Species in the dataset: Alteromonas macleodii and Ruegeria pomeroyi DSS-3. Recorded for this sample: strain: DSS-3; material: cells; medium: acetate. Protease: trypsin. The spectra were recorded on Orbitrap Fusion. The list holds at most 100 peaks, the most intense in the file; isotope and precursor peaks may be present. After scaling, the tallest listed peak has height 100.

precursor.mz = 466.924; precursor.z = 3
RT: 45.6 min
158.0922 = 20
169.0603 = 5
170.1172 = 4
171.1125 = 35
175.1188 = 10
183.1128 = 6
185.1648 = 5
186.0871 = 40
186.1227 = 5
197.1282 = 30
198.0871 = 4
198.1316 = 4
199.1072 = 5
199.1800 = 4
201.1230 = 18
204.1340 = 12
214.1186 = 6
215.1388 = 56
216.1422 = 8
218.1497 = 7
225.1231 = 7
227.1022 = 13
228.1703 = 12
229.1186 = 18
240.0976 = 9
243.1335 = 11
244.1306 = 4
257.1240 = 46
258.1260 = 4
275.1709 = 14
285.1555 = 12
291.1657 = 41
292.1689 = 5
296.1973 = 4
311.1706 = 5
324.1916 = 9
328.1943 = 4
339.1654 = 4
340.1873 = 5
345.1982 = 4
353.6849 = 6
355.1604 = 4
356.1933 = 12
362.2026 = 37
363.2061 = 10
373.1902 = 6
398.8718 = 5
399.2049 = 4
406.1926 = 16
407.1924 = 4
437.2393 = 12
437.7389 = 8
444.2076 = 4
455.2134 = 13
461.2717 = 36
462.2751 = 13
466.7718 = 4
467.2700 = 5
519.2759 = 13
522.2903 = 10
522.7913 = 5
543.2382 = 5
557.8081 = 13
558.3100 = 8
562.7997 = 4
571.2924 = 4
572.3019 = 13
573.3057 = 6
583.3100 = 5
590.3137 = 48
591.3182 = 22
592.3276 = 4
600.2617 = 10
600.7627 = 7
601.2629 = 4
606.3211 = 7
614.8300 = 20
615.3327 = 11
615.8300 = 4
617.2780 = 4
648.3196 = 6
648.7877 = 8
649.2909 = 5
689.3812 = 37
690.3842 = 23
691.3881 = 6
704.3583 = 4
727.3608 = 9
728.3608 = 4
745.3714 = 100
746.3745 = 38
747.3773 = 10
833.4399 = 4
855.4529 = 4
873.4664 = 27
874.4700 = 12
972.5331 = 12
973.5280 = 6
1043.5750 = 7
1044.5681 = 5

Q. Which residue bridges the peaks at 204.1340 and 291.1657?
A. Between the peaks lies a gap of 87.0317, matching serine (S), for which the residue mass is 87.0320.

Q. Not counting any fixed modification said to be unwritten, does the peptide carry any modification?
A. No, nothing to report.

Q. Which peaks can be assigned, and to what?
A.
171.1125,b2
186.1227,y2-H2O
204.1340,y2
257.1240,internal-NAA
258.1260,internal-NAA iso1
285.1555,b3
291.1657,y3
292.1689,y3 iso1
339.1654,b4-NH3
340.1873,internal-PEI
356.1933,b4
373.1902,y7++
406.1926,y4
407.1924,y4 iso1
437.2393,y8++
437.7389,y8++ iso1
455.2134,internal-PEID
519.2759,y5
522.2903,y10++
522.7913,y10++ iso1
557.8081,y11++
558.3100,y11++ iso1
606.3211,y12-NH3++
614.8300,y12++
615.3327,y12++ iso1
615.8300,y12++ iso2
648.3196,y6
727.3608,y7-H2O
728.3608,y7-H2O iso1
745.3714,y7
746.3745,y7 iso1
747.3773,y7 iso2
855.4529,y8-H2O
873.4664,y8
874.4700,y8 iso1
972.5331,y9
973.5280,y9 iso1
1043.5750,y10

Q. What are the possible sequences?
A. AVNAAVKPEIDSGK
Assignment confidence: confident
Next best: none
Likely co-fragmented peptide: EIVEVSGAK, charge 2, m/z 466.26; its peaks: y2 218.1497, b2 243.1335, y3 275.1709, y4 362.2026, y5 461.2717, y6 590.3137, y7 689.3812